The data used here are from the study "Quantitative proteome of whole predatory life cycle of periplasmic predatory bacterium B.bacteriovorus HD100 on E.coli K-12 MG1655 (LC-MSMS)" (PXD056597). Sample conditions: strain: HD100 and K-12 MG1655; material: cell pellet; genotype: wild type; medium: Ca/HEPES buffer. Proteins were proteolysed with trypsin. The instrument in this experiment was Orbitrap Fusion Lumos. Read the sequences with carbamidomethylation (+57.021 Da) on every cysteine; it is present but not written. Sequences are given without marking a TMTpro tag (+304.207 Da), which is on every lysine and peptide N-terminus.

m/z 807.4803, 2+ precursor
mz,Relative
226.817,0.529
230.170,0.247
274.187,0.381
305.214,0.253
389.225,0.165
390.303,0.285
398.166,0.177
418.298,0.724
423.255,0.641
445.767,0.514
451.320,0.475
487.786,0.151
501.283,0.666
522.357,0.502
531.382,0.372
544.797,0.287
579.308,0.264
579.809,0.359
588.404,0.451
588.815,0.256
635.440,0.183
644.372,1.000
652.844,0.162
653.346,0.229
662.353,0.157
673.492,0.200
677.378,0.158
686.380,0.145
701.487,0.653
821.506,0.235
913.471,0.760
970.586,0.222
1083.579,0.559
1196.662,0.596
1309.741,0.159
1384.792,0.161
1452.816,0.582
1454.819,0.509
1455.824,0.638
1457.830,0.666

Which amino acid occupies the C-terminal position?
Arginine (R)

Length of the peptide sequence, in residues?
12 residues in total.

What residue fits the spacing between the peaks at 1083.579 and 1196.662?
A residue mass of 113.084, that of leucine or isoleucine (L/I), matches the observed gap of 113.083.

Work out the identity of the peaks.
y2 +VR 274.187
y5 +QIE 644.372
y8 +PGD 913.471
y10 +GL 1083.579
y11 +I 1196.662
b1 +L 418.298
b2 +I 531.382
b3 +G 588.404
b4 +L 701.487
b7 +PGD 970.586
a1 390.303
a4 673.492
int PGDQ 398.166
cleaved tag 305.214

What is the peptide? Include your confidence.
LIGLPGDQIEVR
How sure: secure, 99%

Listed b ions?
b1, b2, b3, b4 and b7.

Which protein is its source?
Signal peptidase I (lepB, Q6MPK0), residues 102 to 113.

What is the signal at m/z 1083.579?
At m/z 1083.579: y10, corresponding to the last 10 residues (GLPGDQIEVR), charge 1+.

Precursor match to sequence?
Against the calculated m/z of 807.4809, the error is -0.8 ppm.